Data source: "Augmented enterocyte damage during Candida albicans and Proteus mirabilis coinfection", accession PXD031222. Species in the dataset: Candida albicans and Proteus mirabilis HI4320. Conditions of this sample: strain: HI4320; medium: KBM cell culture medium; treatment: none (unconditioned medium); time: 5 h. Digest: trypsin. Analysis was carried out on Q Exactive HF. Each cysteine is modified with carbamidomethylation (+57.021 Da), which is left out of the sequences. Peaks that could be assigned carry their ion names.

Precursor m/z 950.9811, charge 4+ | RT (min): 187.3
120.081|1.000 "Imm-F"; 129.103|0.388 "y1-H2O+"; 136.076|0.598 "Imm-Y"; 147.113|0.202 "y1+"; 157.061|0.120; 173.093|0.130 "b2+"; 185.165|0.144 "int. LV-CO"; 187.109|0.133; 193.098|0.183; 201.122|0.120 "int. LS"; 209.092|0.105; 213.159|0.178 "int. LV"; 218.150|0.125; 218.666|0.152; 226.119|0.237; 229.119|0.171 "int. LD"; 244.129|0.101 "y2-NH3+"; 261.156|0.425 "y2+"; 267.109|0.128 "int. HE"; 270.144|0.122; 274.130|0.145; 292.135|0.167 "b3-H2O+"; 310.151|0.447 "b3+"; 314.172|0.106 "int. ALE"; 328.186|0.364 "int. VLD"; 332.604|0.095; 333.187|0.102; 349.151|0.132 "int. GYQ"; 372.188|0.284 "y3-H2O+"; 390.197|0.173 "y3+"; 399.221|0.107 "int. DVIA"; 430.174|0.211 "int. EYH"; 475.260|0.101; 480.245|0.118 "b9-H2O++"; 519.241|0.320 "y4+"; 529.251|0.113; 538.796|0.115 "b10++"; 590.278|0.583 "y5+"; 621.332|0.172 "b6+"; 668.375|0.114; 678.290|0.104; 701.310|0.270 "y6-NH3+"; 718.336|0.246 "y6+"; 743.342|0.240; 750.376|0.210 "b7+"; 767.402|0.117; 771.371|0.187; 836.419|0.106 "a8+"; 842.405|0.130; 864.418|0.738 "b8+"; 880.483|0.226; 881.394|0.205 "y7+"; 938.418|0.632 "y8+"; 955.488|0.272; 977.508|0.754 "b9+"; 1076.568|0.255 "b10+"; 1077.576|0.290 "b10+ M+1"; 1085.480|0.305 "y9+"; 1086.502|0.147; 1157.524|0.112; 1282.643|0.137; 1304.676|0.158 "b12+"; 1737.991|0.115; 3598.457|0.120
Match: ATHPTLENLVLDVIALEYHEVLSSAFGYQAEENK (99%)
Formula: C171H262N42O56; Monoisotopic mass: 3799.8945 Da; Bonds covered: 17 of 33; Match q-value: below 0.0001; Protein: hydrogenase (acceptor) (hyb0, B4F2Z1)